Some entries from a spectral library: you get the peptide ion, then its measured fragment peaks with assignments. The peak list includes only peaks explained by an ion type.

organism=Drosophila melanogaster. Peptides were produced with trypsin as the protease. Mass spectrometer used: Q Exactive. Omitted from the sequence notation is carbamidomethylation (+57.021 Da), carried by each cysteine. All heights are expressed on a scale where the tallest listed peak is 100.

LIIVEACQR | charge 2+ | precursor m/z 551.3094
175.119 17 y1
185.165 21 internal IV-CO
199.181 88 a2
213.161 12 internal IV
227.175 72 b2
340.260 15 b3
463.204 14 y3
534.244 31 y4
663.289 76 y5
762.358 92 y6
875.435 100 y7
Probability correct: 99%

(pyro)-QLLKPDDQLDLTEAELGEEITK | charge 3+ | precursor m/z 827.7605
102.055 16 imm(E)
129.102 62 y1-H2O
147.113 16 y1
187.071 10 internal GE
197.128 13 a2
201.087 12 internal EA
201.123 11 internal LD-CO
215.139 10 internal LT
229.119 11 internal LD
231.097 12 internal TE
242.186 8 internal LK
248.160 20 y2
316.114 12 internal GEE
361.243 12 y3
429.197 10 internal ELGE
466.301 9 b4
490.287 11 y4
619.324 12 y5
676.350 100 y6
684.278 23 internal PDDQLD
789.432 59 y7
918.476 34 y8
921.461 23 b8
989.518 42 y9
1034.547 14 b9
1100.543 7 y10-H2O
1118.545 26 y10
1149.577 73 b10
1219.588 12 y11
1262.644 14 b11
1345.686 44 b12-H2O
1363.702 29 b12
1474.738 17 b13-H2O
Probability correct: 99%